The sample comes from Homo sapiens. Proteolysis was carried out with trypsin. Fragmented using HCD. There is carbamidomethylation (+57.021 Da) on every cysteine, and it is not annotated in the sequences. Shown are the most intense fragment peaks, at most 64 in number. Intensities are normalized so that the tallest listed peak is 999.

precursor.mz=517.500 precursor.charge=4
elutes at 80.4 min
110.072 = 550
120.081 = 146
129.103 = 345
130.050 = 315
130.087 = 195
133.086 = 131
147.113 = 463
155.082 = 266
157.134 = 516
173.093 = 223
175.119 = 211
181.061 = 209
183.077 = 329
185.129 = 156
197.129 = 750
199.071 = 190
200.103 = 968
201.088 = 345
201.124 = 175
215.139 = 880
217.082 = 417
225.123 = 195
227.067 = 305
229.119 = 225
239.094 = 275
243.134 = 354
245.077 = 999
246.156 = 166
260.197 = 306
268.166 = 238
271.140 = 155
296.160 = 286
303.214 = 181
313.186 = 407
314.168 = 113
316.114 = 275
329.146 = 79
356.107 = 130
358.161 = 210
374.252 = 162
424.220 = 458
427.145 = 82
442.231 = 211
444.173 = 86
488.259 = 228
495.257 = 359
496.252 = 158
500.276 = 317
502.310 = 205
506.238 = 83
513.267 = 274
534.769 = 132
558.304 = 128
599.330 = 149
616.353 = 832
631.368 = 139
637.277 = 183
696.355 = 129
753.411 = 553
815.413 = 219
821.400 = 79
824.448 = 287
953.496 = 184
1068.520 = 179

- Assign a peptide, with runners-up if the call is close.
  ELAQAEDELDEAHNQARK
How sure: very strong, 99%
Could also be: n/a

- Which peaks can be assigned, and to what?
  {"Imm-H": 110.072, "y1-18": 129.103, "y1-17": 130.087, "y1": 147.113, "a2": 215.139, "b2-18": 225.123, "b2": 243.134, "int AQA": 271.140, "b3-18": 296.160, "y2": 303.214, "int LAQ": 313.186, "b3": 314.168, "int AED": 316.114, "int QAE": 329.146, "int DEL": 358.161, "y3": 374.252, "b4-18": 424.220, "b4": 442.231, "int QAED": 444.173, "b5-18": 495.257, "y4": 502.310, "b5": 513.267, "y5-17": 599.330, "y5": 616.353, "y6": 753.411, "y7": 824.448, "y8": 953.496, "y9": 1068.520}

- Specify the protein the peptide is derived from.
  Coiled-coil domain-containing protein 102A (CCDC102A, Q96A19), residues 466 to 483.

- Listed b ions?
  b2, b3, b4 and b5.

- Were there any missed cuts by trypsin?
  The count is 1, after R17.

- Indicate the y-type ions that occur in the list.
  y1, y2, y3, y4, y5, y6, y7, y8 and y9.